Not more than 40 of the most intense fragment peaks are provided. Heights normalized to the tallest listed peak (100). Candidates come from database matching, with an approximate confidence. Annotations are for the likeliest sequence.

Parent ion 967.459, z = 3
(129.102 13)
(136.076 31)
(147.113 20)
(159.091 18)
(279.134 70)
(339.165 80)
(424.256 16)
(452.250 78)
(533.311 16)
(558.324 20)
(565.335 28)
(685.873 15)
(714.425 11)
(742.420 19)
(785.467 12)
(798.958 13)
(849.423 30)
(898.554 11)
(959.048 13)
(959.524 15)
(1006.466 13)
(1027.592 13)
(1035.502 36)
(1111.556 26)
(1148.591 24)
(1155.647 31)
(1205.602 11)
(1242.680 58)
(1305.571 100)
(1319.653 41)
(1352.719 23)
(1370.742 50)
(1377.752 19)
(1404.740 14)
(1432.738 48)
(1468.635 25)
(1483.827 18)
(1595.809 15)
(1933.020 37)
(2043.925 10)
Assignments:
y1-H2O	129.102
immonium Y	136.076
y1	147.113
immonium W	159.091
b8	849.423
y8	1006.466
b9	1035.502
b10	1148.591
b11	1205.602
y11	1305.571
b12	1319.653
a13	1404.740
b13	1432.738
y12	1468.635
b14	1595.809
What it could be: {"[-17.0265]-QRPGQGLEWIGNIYPSDSETHYNQK": "90%"}
Mods: cyclisation to pyroglutamate on the N-terminus
Theoretical neutral mass: 2899.3525 Da
Matched intensity: 38%
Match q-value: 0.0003
Neutral mass: 2899.355 Da
Residues the ladder does not order: Q1-E8, P15-D17, S18-Q24

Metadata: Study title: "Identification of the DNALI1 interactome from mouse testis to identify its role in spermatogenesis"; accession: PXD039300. Sample organism: Mus musculus. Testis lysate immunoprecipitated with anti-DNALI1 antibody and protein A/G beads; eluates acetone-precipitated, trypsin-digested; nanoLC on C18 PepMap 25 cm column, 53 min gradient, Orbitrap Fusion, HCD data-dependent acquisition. Recorded for this sample: material: testis; genotype: wild type; treatment: anti-DNALI1 immunoprecipitation; extract: anti-DNALI1 immunoprecipitate; method: Orbitrap Fusion HCD DDA. Protein cleavage by trypsin. Fragments with a clear isotope pattern were recalculated as singly charged ions.